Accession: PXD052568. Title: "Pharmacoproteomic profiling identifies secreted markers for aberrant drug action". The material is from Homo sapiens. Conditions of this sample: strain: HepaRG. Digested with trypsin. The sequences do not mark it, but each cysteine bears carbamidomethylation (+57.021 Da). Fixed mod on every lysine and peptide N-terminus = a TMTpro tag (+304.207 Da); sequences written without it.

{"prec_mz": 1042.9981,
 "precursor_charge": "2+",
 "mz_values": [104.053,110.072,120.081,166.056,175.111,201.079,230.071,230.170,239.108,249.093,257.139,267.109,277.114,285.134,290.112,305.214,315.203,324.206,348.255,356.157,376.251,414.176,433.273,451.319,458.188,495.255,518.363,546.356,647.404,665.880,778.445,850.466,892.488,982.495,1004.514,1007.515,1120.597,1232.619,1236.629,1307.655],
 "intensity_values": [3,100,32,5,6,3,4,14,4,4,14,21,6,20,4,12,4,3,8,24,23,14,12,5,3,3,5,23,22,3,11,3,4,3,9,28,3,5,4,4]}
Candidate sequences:
1. AGLTMNDIDAFEFHEA	99%
PTMs: only the fixed ones
Molecular formula: C86[13C]7H138N20[15N]2O30S
Precursor error: -1.4 ppm
Intensity explained: 80%
Cleavages seen: 9 of 15
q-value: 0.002
Species: Homo sapiens
Labelled peaks:
- y3+ +HEA, 356.157
- b1+ +A, 376.251
- b2+ +G, 433.273
- b3+ +L, 546.356
- b4+ +T, 647.404
- b5+ +M, 778.445
- b6+ +N, 892.488
- b7+ +D, 1007.515
- b8+ +I, 1120.597
- a1+, 348.255
- a3+, 518.363
- FH-CO internal, 257.139
- HE internal, 267.109
- FH internal, 285.134
- EFH internal, 414.176
- NDID internal, 458.188
- M immonium, 104.053
- H immonium, 110.072
- F immonium, 120.081
- whole tag, 305.214